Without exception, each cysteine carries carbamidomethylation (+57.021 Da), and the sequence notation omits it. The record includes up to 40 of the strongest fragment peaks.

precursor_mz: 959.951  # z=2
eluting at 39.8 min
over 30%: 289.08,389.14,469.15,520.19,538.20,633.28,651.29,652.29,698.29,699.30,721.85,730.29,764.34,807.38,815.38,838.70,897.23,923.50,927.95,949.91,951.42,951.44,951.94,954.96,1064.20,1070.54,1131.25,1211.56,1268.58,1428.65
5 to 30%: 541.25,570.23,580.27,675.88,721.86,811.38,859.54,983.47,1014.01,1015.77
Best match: MSATFIGNNTAIQEM(ox)FK, secure
Molecular formula: C83H131N21O27S2; Monoisotopic mass: 1917.8965 Da; Matched intensity: 42%; Bonds covered: 8 of 16; Neutral mass: 1917.887 Da; Residues whose order the peaks leave open: M1-A3, T4-F5, T10-A11, E14-K17
Annotation: 698.29 is y5, 538.20 is b5, 951.94 is precursor-NH3^2, 1268.58 is y11, 633.28 is b6-H2O, 651.29 is b6, 1211.56 is y10, 815.38 is y14^2, 699.30 is y5 M+1, 520.19 is b5-H2O, 983.47 is y8, 570.23 is y4, 811.38 is y6

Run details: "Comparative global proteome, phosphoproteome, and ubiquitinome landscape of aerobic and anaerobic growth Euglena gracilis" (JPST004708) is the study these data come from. Sample source (organism): Euglena gracilis. Sample details: strain: NIES-48; material: cells; treatment: aerobic; medium: nitrogen-free modified Cramer-Myers medium pH 3.5; extract: K-epsilon-GG ubiquitin remnant peptide enrichment; method: timsTOF HT, 60 min gradient, DDA. Cleavage enzyme: trypsin. Low-resolution MS/MS; allow 0.5 m/z on fragment masses.